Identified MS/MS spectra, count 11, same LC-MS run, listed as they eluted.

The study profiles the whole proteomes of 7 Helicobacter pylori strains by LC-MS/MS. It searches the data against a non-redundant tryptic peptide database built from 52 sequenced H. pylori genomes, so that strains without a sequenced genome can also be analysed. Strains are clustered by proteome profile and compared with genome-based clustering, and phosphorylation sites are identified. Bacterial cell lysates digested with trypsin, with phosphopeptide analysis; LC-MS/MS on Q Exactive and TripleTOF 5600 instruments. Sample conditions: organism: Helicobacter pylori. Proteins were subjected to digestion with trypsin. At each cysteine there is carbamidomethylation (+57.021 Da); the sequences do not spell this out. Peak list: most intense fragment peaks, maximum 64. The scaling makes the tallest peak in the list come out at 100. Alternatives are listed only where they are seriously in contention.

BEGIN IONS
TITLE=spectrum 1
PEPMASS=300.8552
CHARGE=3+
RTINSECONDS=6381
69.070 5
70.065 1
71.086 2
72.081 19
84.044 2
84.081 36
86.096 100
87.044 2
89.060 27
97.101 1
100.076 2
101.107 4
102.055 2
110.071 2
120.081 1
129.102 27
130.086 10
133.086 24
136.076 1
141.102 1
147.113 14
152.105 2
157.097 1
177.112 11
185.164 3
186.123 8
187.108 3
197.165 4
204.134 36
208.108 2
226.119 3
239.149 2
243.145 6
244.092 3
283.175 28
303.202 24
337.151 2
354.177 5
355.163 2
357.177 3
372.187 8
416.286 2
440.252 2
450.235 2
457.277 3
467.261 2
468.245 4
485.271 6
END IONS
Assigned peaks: [(147.11, "y1"), (204.13, "y2"), (303.20, "y3"), (152.11, "y3++"), (416.29, "y4"), (243.15, "b2"), (372.19, "b3"), (485.27, "b4"), (129.10, "y1-H2O"), (130.09, "y1-NH3"), (186.12, "y2-H2O"), (187.11, "y2-NH3"), (226.12, "b2-NH3"), (354.18, "b3-H2O"), (355.16, "b3-NH3"), (467.26, "b4-H2O"), (468.25, "b4-NH3"), (101.11, "a1"), (457.28, "a4"), (157.10, "VG internal"), (244.09, "NE internal"), (357.18, "NEL internal"), (72.08, "imm V"), (84.04, "imm E-H2O"), (84.08, "imm K-NH3"), (86.10, "imm L/I"), (102.06, "imm E")]
Shortlist:
  KNELIVGK [99%]
Modified residues: none

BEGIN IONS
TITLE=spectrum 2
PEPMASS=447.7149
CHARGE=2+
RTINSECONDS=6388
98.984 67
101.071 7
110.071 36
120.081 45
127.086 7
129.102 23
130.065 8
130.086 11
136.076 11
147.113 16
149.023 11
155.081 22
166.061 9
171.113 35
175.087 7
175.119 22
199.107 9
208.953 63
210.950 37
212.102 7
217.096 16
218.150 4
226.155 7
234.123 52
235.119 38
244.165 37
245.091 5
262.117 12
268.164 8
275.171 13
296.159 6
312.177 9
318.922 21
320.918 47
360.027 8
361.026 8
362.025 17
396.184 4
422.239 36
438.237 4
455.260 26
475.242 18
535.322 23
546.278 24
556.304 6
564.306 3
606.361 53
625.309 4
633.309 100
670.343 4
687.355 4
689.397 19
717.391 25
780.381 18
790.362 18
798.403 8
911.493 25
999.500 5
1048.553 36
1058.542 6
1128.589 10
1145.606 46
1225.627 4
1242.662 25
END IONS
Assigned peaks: [(175.12, "y1"), (312.18, "y2"), (475.24, "y3"), (546.28, "y4"), (633.31, "y5"), (780.38, "y6"), (262.12, "b2"), (245.09, "b2-NH3"), (234.12, "a2"), (110.07, "imm H"), (120.08, "imm F"), (136.08, "imm Y")]
Shortlist:
  NFSAYHR [99%]
Modified residues: none

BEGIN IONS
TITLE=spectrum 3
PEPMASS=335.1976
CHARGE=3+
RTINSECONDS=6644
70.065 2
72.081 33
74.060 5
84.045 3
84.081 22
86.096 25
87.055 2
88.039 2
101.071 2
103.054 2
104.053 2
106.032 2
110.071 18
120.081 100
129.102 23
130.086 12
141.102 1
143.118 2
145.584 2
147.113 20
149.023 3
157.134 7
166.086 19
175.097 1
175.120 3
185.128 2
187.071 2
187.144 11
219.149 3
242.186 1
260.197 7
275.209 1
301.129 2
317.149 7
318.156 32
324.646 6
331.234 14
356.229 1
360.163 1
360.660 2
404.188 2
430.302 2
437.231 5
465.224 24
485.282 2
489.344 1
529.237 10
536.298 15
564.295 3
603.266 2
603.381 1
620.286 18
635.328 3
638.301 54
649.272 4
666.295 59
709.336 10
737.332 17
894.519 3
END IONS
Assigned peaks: [(147.11, "y1"), (74.06, "y1++"), (275.21, "y2"), (489.34, "y4"), (603.38, "y5"), (129.10, "y1-H2O"), (130.09, "y1-NH3"), (187.14, "a2"), (84.08, "imm K-NH3"), (86.10, "imm L/I"), (87.06, "imm N"), (88.04, "imm D")]
Shortlist:
  TLDANTLKK [90%]
Modified residues: none

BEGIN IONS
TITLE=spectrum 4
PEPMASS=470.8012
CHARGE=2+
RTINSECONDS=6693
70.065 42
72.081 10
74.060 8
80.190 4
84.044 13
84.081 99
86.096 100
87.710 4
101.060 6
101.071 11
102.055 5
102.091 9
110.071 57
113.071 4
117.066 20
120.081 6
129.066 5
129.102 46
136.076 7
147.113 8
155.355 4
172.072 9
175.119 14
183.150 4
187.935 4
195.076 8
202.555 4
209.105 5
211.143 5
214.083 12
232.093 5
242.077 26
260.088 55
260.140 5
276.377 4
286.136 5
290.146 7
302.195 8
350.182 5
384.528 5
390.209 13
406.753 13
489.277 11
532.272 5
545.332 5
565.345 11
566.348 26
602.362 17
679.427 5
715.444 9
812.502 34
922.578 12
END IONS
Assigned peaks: [(175.12, "y1"), (390.21, "y4"), (489.28, "y5"), (602.36, "y6"), (715.44, "y7"), (812.50, "y8"), (406.75, "y8++"), (70.07, "imm P"), (72.08, "imm V"), (84.08, "imm K-NH3"), (86.10, "imm L/I")]
Shortlist:
  KPLLVGASR [99%]
Modified residues: none

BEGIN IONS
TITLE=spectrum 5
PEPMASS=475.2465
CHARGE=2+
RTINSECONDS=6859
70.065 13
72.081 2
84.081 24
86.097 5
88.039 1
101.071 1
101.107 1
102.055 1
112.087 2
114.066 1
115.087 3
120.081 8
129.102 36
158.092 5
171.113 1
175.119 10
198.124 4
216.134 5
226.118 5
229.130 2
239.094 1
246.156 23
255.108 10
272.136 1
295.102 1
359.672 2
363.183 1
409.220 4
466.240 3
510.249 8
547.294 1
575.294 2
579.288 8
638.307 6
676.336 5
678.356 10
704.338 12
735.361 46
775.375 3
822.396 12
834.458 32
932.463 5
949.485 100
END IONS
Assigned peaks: [(175.12, "y1"), (246.16, "y2"), (579.29, "y5"), (678.36, "y6"), (834.46, "y7"), (272.14, "b2"), (575.29, "b5"), (704.34, "b6"), (775.38, "b7"), (158.09, "y1-NH3"), (229.13, "y2-NH3"), (409.22, "y7-NH3++"), (255.11, "b2-NH3"), (88.04, "a1"), (466.24, "precursor-H2O++"), (949.49, "precursor"), (72.08, "imm V"), (102.06, "imm E"), (112.09, "imm R-NH3"), (120.08, "imm F")]
Shortlist:
  DRVGFEAR [99%]
Modified residues: none

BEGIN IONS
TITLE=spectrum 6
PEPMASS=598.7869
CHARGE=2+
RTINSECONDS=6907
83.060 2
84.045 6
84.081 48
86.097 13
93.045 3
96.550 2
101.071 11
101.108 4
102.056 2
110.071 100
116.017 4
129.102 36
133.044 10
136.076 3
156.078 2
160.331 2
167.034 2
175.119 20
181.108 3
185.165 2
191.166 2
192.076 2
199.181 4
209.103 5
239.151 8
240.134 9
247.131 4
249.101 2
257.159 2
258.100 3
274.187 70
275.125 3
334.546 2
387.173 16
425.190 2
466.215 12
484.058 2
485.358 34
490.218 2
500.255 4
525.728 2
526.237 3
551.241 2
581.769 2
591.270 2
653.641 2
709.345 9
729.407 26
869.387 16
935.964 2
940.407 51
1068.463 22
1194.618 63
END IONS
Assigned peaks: [(175.12, "y1"), (709.35, "y6"), (869.39, "y7"), (940.41, "y8"), (1068.46, "y9"), (257.16, "b2"), (239.15, "b2-H2O"), (240.13, "b2-NH3"), (101.11, "a1"), (84.05, "imm Q-NH3"), (84.08, "imm K-NH3"), (86.10, "imm L/I"), (101.07, "imm Q"), (133.04, "imm C(cam)")]
Shortlist:
  KQACGGCFIR [99%]
Modified residues: only the fixed ones

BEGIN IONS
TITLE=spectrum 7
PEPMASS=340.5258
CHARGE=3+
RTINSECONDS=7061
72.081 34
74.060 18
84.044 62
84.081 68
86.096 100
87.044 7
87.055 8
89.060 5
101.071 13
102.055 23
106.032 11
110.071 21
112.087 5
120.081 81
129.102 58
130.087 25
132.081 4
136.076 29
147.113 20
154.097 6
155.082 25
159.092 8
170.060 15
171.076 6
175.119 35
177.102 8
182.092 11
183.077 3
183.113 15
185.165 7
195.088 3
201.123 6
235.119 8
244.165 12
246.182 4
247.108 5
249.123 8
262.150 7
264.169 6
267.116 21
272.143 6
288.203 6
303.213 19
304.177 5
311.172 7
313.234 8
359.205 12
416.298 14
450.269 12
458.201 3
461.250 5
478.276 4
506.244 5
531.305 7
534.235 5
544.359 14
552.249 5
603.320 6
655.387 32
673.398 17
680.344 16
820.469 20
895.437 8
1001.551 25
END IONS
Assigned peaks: [(175.12, "y1"), (303.21, "y2"), (416.30, "y3"), (544.36, "y4"), (673.40, "y5"), (820.47, "y6"), (264.17, "y4-NH3++"), (655.39, "y5-H2O"), (182.09, "b2-H2O"), (183.08, "b2-NH3"), (458.20, "b4-H2O"), (101.07, "a1"), (84.04, "imm E-H2O"), (84.08, "imm K-NH3"), (86.10, "imm L/I"), (102.06, "imm E"), (112.09, "imm R-NH3"), (120.08, "imm F")]
Shortlist:
  QAFEQIKR [99%]
Modified residues: none

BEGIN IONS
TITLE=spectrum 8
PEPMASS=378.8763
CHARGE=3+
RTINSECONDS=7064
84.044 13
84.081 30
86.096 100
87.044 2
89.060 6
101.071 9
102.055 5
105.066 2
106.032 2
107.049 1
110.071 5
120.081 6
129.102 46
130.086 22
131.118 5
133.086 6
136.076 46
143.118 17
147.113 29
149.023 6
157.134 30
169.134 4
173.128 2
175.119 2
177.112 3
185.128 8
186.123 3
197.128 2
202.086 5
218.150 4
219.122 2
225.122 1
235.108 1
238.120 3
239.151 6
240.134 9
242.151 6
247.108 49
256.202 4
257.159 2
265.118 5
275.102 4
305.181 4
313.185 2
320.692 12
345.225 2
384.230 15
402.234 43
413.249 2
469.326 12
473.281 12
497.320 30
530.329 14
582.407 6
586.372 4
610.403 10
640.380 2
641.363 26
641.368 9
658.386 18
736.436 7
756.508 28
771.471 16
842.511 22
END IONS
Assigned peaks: [(147.11, "y1"), (218.15, "y2"), (305.18, "y3"), (402.23, "y4"), (530.33, "y5"), (658.39, "y6"), (771.47, "y7"), (842.51, "y8"), (129.10, "y1-H2O"), (130.09, "y1-NH3"), (640.38, "y6-H2O"), (641.36, "y6-NH3"), (320.69, "y6-H2O++"), (413.25, "y8-NH3++"), (275.10, "b2-H2O"), (102.06, "a1"), (265.12, "a2"), (157.13, "AL-CO internal"), (185.13, "AL internal"), (235.11, "YA internal"), (242.15, "LQ internal"), (257.16, "QK internal"), (313.19, "ALQ internal"), (84.04, "imm E-H2O"), (84.08, "imm K-NH3"), (86.10, "imm L/I"), (101.07, "imm Q"), (136.08, "imm Y")]
Shortlist:
  EYALQKPSAK [99%]
Modified residues: none

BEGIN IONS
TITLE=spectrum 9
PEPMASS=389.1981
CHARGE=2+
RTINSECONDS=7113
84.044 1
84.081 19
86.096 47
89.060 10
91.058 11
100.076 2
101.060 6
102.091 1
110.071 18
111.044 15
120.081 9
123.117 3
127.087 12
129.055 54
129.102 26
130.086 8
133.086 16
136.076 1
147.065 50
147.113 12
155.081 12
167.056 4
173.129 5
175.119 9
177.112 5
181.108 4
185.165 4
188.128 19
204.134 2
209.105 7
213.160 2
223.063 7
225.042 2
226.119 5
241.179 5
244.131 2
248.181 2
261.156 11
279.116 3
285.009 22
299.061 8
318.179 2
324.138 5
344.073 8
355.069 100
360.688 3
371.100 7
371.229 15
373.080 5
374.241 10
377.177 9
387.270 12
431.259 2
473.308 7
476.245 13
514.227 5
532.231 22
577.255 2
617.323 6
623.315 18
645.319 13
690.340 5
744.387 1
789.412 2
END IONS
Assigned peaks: [(175.12, "y1"), (377.18, "y3"), (476.25, "y4"), (623.32, "y5"), (360.69, "y6++"), (155.08, "b2"), (127.09, "a2"), (120.08, "imm F")]
Shortlist:
  GPFVSDR [90%]
Modified residues: none

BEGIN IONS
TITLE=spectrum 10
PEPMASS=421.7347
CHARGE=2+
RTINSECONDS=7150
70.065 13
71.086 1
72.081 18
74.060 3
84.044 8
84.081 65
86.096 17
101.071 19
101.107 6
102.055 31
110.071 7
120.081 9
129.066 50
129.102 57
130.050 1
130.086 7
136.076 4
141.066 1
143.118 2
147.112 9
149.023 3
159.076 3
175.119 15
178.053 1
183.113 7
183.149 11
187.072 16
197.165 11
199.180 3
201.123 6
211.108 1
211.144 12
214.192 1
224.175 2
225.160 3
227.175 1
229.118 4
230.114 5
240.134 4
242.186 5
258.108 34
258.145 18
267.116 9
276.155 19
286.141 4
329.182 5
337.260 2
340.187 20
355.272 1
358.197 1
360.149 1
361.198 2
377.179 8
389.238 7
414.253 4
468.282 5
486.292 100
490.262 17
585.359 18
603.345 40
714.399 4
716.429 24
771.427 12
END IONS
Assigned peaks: [(147.11, "y1"), (276.16, "y2"), (389.24, "y3"), (486.29, "y4"), (585.36, "y5"), (714.40, "y6"), (771.43, "y7"), (129.07, "b2"), (258.11, "b3"), (129.10, "y1-H2O"), (130.09, "y1-NH3"), (258.15, "y2-H2O"), (468.28, "y4-H2O"), (101.07, "a2"), (230.11, "a3"), (159.08, "GE-CO internal"), (183.15, "PL-CO internal"), (187.07, "GE internal"), (201.12, "EV-CO internal"), (211.11, "EV-H2O internal"), (211.14, "PL internal"), (229.12, "EV internal"), (286.14, "GEV internal"), (340.19, "PLE internal"), (70.07, "imm P"), (72.08, "imm V"), (84.04, "imm E-H2O"), (84.08, "imm K-NH3"), (86.10, "imm L/I"), (101.11, "imm K"), (102.06, "imm E")]
Shortlist:
  AGEVPLEK [99%]
Modified residues: none

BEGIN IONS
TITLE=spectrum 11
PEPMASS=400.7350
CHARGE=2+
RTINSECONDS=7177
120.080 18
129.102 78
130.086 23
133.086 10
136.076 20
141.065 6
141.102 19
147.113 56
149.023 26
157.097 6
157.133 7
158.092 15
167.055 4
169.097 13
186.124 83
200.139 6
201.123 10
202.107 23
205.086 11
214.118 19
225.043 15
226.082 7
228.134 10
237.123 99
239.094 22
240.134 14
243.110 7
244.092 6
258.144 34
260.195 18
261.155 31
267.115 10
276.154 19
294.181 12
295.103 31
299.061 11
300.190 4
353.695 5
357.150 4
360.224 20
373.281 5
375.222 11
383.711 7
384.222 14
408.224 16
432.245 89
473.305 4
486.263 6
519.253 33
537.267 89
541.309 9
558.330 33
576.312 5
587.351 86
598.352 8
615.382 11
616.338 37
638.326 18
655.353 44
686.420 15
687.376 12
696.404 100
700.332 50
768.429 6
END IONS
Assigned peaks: [(147.11, "y1"), (261.16, "y3"), (360.22, "y4"), (473.31, "y5"), (587.35, "y6"), (294.18, "y6++"), (686.42, "y7"), (214.12, "b2"), (129.10, "y1-H2O"), (130.09, "y1-NH3"), (186.12, "a2"), (384.22, "NLVG internal")]
Shortlist:
  NVNLVGGK [99%]
Modified residues: none